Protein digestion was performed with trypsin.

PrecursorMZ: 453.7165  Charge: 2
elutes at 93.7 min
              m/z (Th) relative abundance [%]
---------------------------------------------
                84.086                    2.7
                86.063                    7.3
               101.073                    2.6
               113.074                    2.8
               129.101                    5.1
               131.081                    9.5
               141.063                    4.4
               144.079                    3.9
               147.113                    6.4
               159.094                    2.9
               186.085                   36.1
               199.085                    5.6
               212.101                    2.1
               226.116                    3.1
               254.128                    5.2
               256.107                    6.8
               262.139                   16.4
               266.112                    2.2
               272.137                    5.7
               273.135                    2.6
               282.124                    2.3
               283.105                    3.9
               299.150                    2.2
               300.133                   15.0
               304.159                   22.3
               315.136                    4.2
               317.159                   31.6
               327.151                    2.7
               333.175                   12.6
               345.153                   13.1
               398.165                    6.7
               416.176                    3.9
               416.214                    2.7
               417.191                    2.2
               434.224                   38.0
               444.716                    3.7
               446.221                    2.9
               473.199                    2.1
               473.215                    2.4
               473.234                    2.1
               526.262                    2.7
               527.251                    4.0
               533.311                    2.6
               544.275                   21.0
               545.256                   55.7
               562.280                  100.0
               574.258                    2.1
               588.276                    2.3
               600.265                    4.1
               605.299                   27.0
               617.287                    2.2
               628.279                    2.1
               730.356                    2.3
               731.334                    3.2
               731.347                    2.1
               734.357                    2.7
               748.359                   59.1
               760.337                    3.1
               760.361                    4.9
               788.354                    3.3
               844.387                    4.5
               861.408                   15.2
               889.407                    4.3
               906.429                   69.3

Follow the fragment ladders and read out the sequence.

The precursor ion at m/z 453.7165 carries charge 2+, so its neutral mass is 905.418 Da.

y ladder as read from the C-terminus, with water plus a proton (19.018) as the base:
y1 147.113: +128.095 = K
y2 262.139: +115.026 = D
y3 333.175: +71.036 = A
y4 434.224: +101.049 = T
y5 562.280: +128.056 = Q
y6 748.359: +186.079 = W
Difference between MH+ and the last y ion: 158.07 = T with the terminal +57.02

We read the b series from the N-terminus, starting from a proton (1.007):
b? 345.153: +344.146 = residues left unassigned
b? 473.215: +128.062 = Q
b? 574.258: +101.043 = T
What is left from the last b ion to MH+ less water: 314.16 = a gap that may be K + W, or Q + W (this step gives no order)

Peptide match (cam)-TWQTADK; calc. mass 905.424 Da.

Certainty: 0.85
Fragment assignments:
* 562.280 = y5
* 906.429 = precursor
* 748.359 = y6
* 545.256 = y5-NH3
* 434.224 = y4
* 317.159 = a2
* 544.275 = y5-H2O
* 262.139 = y2
* 345.153 = b2
* 333.175 = y3
* 131.081 = a1
* 147.113 = y1
* 129.101 = y1-H2O
* 416.176 = QTAD internal
* 444.716 = precursor-H2O++
* 731.334 = y6-NH3
* 159.094 = imm(W)
* 416.214 = y4-H2O
* 273.135 = y5-NH3++
* 473.215 = b3
* 730.356 = y6-H2O
* 417.191 = y4-NH3
* 628.279 = b5-NH3
* 574.258 = b4